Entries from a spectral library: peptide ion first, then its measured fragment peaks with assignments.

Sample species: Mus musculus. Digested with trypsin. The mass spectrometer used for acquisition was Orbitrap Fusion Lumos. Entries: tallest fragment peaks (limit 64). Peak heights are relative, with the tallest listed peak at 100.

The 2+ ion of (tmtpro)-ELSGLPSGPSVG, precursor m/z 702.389
155.081	3	int. GP
157.097	5	y2-H2O+
159.113	1	int. SV-CO
167.081	10	int. PS-H2O
175.108	2	y2+
185.092	8	int. PS
187.108	2	int. SV
214.119	1	?
224.103	21	int. PSG-H2O
230.170	2	?
238.155	1	?
242.113	11	int. PSG
254.113	2	?
256.166	1	?
262.140	1	y3+
266.150	4	int. PSV-H2O
284.160	2	int. PSV
293.124	2	?
295.176	4	?
305.214	2	cleaved tag
311.135	4	?
313.187	2	?
321.119	4	?
323.171	5	?
339.166	1	int. PSGP
341.182	3	y4-H2O+
359.193	8	y4+
380.193	2	?
390.177	5	?
392.193	2	?
398.204	2	y5-H2O+
406.262	2	a1+
408.188	16	?
416.214	3	y5+
420.188	2	?
426.198	4	int. PSGPS
434.257	15	b1+
479.261	5	?
489.246	2	?
497.272	4	?
507.256	11	?
519.346	2	a2+
525.266	4	int. PSGPSV
547.341	11	b2+
582.288	1	y7-H2O+
600.298	10	y7+
616.362	3	b3-H2O+
634.373	11	b3+
663.399	2	a4+
673.384	7	b4-H2O+
690.397	1	?
691.394	61	b4+
776.483	35	a5+
786.467	2	b5-H2O+
803.475	2	?
804.478	100	b5+
901.530	2	b6+
960.566	2	a7+
970.551	2	b7-H2O+
988.563	9	b7+
1017.588	1	a8+
1027.573	4	b8-H2O+
1045.583	11	b8+
1211.656	3	b10-H2O+
Conf.: 99%

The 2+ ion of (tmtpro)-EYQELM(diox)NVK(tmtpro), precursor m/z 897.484
110.071	10	?
113.832	6	?
120.080	7	?
121.061	8	?
136.076	11	imm(Y)
138.055	10	?
144.078	8	?
144.533	7	?
162.464	7	?
175.119	42	?
177.624	8	?
184.492	11	?
194.237	10	?
205.183	9	?
220.865	9	?
230.170	62	?
232.176	19	?
276.166	12	?
301.867	10	?
305.214	86	cleaved tag
323.226	21	?
338.218	8	?
364.249	11	?
376.255	10	?
376.287	21	?
388.289	23	?
392.246	21	?
404.283	55	?
404.473	10	?
406.262	17	a1+
418.298	25	?
434.257	55	b1+
450.742	10	?
451.320	100	y1+
550.390	14	y2+
597.320	21	b2+
664.429	16	y3+
725.379	39	b3+
737.520	11	?
827.461	12	y4+
854.420	41	b4+
888.980	13	?
940.540	25	y5+
967.505	29	b5+
977.583	16	?
1130.528	17	b6+
1132.554	11	?
1244.584	27	b7+
1343.638	16	b8+
1365.604	11	?
1430.269	12	?
1489.742	13	?
1616.797	16	?
1618.833	12	?
1620.812	14	?
1632.824	17	?
1633.824	67	?
1636.832	41	?
Conf.: 90%